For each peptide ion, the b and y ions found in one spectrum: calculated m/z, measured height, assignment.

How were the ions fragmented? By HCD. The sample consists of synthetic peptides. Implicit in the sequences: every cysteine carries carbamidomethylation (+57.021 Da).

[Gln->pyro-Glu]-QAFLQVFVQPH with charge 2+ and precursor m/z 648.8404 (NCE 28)
156.0768,1600 "y1"
253.1295,10000 "y2"
314.1661,200 "y5 2+"
330.1448,2000 "b3"
381.1881,2100 "y3"
427.7296,300 "y7 2+"
443.2289,4700 "b4"
480.2565,1600 "y4"
484.2716,200 "y8 2+"
571.2875,3601 "b5"
627.3250,6499 "y5"
670.3559,3601 "b6"
726.3933,4800 "y6"
817.4243,500 "b7"
854.4519,1500 "y7"
967.5359,200 "y8"

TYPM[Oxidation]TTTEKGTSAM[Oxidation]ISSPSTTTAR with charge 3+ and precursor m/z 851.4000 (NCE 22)
265.1183,2500 "b2"
733.3839,4166 "y7"
742.3565,1667 "y15 2+"
766.8340,1667 "b14 2+"
820.4159,2500 "y8"
823.3760,3334 "b15 2+"
866.8920,834 "b16 2+"
907.4479,5000 "y9"
910.4081,1667 "b17 2+"
921.4491,834 "y18 2+"
971.9730,834 "y19 2+"
1020.5320,1667 "y10"
1022.4968,2500 "y20 2+"
1144.5409,10000 "y22 2+"

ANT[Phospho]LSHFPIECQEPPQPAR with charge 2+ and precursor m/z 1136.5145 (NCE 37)
175.1190,500 "y1"
186.0873,300 "b2"
246.1561,100 "y2"
343.2088,1300 "y3"
367.1013,300 "b3"
567.2174,200 "b5"
665.3729,8599 "y6"
704.2763,400 "b6"
711.3457,300 "y12 2+"
784.8799,400 "y13 2+"
794.4155,500 "y7"
851.3447,200 "b7"
853.4094,500 "y14 2+"
896.9254,200 "y15 2+"
922.4741,300 "y8"
1061.4816,200 "b9"
1082.5048,1700 "y9"
1211.5474,1500 "y10"
1324.6315,600 "y11"
1421.6842,10000 "y12"
1568.7526,1801 "y13"
1705.8115,300 "y14"

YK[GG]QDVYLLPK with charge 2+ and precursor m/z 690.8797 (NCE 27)
147.1128,400 "y1"
244.1656,10000 "y2"
357.2496,1899 "y3"
406.2085,2100 "b2"
470.3337,400 "y4"
512.7585,200 "b7 2+"
534.2671,1200 "b3"
609.3481,2100 "y9 2+"
633.3970,1200 "y5"
649.2940,500 "b4"
732.4655,500 "y6"
748.3624,1000 "b5"
847.4924,1700 "y7"
911.4258,900 "b6"
975.5510,6699 "y8"
1024.5098,2000 "b7"
1137.5939,4500 "b8"
1217.6888,200 "y9"

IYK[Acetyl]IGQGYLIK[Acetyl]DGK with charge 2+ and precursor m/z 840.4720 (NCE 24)
147.1128,300 "y1"
204.1343,700 "y2"
277.1547,500 "b2"
319.1612,1600 "y3"
447.2602,10000 "b3"
489.2668,2600 "y4"
560.3442,2000 "b4"
602.3508,1300 "y5"
617.3657,500 "b5"
702.3983,3999 "y12 2+"
715.4349,900 "y6"
745.4243,700 "b6"
767.4192,100 "b13 2+"
783.9299,1100 "y13 2+"
802.4457,500 "b7"
878.4982,600 "y7"
935.5197,2900 "y8"
965.5091,600 "b8"
1063.5782,1000 "y9"
1078.5931,600 "b9"
1120.5997,9502 "y10"
1191.6772,600 "b10"
1233.6837,5498 "y11"
1361.7827,500 "b11"
1403.7893,1000 "y12"
1476.8097,100 "b12"